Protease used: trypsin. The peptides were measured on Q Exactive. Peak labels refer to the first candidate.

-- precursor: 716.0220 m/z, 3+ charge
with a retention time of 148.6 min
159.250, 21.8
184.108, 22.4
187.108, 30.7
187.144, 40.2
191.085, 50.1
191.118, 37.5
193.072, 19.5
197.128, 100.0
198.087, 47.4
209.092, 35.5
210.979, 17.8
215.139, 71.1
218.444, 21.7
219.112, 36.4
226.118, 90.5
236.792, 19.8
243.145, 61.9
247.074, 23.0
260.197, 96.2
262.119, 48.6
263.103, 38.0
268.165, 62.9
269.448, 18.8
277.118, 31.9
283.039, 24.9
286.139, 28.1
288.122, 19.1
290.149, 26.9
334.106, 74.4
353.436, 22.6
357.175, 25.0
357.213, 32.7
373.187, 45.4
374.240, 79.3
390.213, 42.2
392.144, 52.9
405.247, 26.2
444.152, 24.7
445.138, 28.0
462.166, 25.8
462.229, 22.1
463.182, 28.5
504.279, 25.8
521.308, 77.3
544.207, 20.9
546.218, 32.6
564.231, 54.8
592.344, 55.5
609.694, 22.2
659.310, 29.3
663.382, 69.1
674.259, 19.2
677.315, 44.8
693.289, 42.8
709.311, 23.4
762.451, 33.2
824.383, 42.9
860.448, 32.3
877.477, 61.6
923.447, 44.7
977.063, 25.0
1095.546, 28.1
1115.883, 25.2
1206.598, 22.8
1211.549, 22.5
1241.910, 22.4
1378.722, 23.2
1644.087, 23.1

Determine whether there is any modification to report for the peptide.
No, there is none to report.

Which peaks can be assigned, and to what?
260.197 = y2 +KI, 374.240 = y3 +N, 521.308 = y4 +F, 592.344 = y5 +A, 663.382 = y6 +A, 762.451 = y7 +V, 877.477 = y8 +D, 1095.546 = y10 +SM, 215.139 = b2 +IT, 677.315 = b6, 824.383 = b7 +F, 923.447 = b8 +V, 357.213 = y3-NH3, 504.279 = y4-NH3, 860.448 = y8-NH3, 197.128 = b2-H2O, 268.165 = b3-H2O, 659.310 = b6-H2O, 187.144 = a2, 191.118 = internal AF-CO, 219.112 = internal AF, 243.145 = internal NK, 247.074 = internal MD, 262.119 = internal FN, 263.103 = internal DF, 277.118 = internal FE, 286.139 = internal DVA, 290.149 = internal AAF, 334.106 = internal SMD, 357.175 = internal DVAA, 390.213 = internal FNK, 392.144 = internal FED, 462.166 = internal QSMD, 463.182 = internal AFED

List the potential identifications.
ITAFEDFVQSMDVAAFNKI (confidence 0.99)

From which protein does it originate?
Elongation factor 1-beta (EEF1B2, A0A671YXD7), residues 209 to 227.

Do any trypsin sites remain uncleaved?
Cleavage was missed after K18, for a total of 1.